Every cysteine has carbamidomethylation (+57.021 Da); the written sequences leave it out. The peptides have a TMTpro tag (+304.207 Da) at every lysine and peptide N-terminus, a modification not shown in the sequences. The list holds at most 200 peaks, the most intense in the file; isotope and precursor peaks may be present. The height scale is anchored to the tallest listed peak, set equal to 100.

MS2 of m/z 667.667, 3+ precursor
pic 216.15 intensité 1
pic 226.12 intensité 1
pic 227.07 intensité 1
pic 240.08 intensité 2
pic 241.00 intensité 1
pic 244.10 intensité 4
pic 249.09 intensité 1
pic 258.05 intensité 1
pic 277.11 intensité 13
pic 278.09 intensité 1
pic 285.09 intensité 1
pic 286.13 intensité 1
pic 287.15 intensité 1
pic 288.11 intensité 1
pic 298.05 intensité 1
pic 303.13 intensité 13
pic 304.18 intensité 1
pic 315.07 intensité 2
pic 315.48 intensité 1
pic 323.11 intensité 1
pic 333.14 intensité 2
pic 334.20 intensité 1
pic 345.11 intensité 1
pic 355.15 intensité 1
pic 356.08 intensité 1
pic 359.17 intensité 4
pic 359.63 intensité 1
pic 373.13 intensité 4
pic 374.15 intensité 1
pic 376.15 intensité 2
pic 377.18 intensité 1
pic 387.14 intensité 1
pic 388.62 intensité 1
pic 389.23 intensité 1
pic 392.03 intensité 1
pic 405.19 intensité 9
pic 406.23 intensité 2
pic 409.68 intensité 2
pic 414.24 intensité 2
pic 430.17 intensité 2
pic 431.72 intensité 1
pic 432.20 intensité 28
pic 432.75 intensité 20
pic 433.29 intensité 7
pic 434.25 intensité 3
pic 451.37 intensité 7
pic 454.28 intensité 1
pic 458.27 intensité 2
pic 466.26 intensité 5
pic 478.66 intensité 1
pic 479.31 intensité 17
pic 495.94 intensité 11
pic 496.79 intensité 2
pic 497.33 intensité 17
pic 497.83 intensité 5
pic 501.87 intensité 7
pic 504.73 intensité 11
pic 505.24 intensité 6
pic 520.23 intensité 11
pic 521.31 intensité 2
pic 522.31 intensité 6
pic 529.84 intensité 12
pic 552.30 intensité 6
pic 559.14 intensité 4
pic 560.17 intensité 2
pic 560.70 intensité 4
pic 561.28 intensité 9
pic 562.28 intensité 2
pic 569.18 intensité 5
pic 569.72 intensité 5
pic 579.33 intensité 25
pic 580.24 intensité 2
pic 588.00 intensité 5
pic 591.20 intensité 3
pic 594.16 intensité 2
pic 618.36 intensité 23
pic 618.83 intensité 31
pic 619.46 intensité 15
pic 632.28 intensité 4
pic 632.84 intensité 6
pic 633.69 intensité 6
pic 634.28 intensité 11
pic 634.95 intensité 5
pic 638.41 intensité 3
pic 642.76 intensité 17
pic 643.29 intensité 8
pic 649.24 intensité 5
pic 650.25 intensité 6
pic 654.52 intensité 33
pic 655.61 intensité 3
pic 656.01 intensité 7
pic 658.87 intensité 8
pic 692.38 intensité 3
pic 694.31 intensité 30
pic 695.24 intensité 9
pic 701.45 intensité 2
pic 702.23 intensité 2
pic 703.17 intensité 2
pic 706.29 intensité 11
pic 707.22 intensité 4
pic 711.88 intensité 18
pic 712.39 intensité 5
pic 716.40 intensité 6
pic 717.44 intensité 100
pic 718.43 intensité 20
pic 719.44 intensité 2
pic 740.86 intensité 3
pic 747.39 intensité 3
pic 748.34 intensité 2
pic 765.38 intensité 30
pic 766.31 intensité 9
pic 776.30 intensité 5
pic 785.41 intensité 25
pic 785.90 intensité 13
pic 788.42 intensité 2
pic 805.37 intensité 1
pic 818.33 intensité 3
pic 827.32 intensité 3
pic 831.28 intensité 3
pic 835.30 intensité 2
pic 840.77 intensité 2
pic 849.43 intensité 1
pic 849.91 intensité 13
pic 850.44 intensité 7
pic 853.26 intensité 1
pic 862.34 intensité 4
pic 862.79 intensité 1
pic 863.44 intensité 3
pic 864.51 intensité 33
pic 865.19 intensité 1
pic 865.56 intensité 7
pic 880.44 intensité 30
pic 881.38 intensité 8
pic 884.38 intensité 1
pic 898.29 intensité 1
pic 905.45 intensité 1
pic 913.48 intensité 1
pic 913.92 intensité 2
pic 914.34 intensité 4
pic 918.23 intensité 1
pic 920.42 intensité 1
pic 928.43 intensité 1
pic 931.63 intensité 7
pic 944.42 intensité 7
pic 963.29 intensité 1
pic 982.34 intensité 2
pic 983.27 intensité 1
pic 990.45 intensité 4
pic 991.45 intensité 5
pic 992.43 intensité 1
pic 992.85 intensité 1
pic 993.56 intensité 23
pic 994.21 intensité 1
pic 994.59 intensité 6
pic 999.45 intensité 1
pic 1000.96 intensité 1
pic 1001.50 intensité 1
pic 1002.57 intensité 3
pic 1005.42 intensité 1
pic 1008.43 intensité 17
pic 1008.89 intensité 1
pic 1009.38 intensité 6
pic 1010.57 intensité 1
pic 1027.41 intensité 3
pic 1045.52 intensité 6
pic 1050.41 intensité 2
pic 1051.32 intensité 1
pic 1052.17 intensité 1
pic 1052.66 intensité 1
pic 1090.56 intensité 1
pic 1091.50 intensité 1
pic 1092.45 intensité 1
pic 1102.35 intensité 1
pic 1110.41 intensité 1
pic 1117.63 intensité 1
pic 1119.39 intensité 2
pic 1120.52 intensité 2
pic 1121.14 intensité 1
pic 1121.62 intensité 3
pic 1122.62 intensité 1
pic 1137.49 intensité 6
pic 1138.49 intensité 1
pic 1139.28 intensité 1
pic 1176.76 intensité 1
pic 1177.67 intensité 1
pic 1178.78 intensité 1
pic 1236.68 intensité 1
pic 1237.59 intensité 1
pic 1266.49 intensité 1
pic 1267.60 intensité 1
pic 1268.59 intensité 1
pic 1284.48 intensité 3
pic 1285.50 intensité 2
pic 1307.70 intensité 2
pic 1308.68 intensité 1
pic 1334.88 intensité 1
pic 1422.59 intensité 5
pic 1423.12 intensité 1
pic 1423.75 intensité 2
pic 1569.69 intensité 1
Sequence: EALVFEQDADFEQR, probability 99%
PTMs: only the fixed ones
Calculated mass: 1999.9812 Da
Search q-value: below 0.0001
Taxon: Streptomyces formicae
Precursor neutral mass: 1999.979 Da
Identified fragments:
- y2, 303.13
- y3, 432.20
- y8-H2O++, 495.94
- b6++, 497.33
- y8++, 504.73
- b2, 505.24
- b7++ or y4-H2O, 561.28
- y4, 579.33
- y4 isotope, 580.24
- b3, 618.36
- b8++, 618.83
- y10++, 642.76
- b9++, 654.52
- y11++, 692.38
- y5, 694.31
- y5 isotope, 695.24
- b10++, 711.88
- b4, 717.44
- b4 isotope, 718.43
- y6-H2O, 747.39
- y6, 765.38
- y6 isotope, 766.31
- b11++, 785.41
- b12++, 849.91
- y7-H2O, 862.34
- b5, 864.51
- y7, 880.44
- y7 isotope, 881.38
- b13++, 913.92
- y8-H2O, 990.45
- y8-NH3, 991.45
- y8-NH3 isotope, 992.43
- b6, 993.56
- y8, 1008.43
- b7, 1121.62
- b7 isotope, 1122.62
- y9, 1137.49
- y9 isotope, 1138.49
- y10, 1284.48
- y10 isotope, 1285.50
- b9, 1307.70
- b9 isotope, 1308.68

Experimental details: The biological source of the sample is Streptomyces formicae. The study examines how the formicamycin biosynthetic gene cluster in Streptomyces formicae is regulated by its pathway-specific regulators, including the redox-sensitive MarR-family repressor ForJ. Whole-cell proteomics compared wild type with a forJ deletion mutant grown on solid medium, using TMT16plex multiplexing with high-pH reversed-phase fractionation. Conditions of this sample: material: whole-cell biomass; medium: SFM agar; time: 5 days growth. Proteolysis was carried out with trypsin. Instrument and fragmentation method: Orbitrap Eclipse, CID. Fragment m/z values are accurate only to about 0.5.